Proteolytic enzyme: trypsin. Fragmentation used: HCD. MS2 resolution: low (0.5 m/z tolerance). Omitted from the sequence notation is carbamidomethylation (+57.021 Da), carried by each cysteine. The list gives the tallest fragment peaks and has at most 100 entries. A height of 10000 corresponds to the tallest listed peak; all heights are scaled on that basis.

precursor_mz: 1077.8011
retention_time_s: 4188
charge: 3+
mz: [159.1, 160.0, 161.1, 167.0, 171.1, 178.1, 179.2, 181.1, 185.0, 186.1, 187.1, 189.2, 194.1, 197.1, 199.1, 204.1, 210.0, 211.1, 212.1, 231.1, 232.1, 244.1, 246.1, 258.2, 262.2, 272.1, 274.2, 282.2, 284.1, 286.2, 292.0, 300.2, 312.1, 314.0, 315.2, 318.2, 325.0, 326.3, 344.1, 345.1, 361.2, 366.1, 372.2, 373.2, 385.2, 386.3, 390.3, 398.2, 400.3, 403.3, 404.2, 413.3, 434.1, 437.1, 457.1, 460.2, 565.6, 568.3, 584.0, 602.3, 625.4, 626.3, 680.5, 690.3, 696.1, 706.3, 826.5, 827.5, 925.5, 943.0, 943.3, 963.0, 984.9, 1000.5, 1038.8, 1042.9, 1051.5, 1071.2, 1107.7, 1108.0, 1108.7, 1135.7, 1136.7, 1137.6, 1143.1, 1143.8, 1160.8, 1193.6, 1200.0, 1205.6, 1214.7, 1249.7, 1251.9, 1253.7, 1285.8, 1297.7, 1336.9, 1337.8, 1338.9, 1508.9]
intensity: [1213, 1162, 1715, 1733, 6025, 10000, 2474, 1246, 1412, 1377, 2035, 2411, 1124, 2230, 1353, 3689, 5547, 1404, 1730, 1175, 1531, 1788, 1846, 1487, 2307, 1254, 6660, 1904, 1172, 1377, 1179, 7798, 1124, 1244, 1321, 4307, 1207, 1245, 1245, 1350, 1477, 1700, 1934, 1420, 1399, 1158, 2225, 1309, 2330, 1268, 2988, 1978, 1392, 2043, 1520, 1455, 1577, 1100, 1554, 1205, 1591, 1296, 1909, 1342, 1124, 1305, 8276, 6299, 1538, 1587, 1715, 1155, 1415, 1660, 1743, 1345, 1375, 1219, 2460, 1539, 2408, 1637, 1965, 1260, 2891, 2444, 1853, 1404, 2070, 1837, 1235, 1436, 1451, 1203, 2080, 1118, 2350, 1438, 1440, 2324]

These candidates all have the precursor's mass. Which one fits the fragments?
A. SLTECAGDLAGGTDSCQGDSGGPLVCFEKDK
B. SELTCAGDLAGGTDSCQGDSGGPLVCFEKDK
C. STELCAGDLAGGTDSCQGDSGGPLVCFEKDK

STELCAGDLAGGTDSCQGDSGGPLVCFEKDK, choice C. Count of matched b and y ions: 16 for A, 16 for B and 18 for C.

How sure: secure
Annotation:
  262.2 y2
  390.3 y3
  826.5 y6
  925.5 y7
  1135.7 y9
  1249.7 y11
  625.4 y11++
  1336.9 y12
  1508.9 y14
  1107.7 y21++
  1143.1 y22++
  1285.8 y25++
  189.2 b2
  318.2 b3
  171.1 b2-H2O
  300.2 b3-H2O
  413.3 b4-H2O
  1205.6 a13
  1337.8 y12 isotope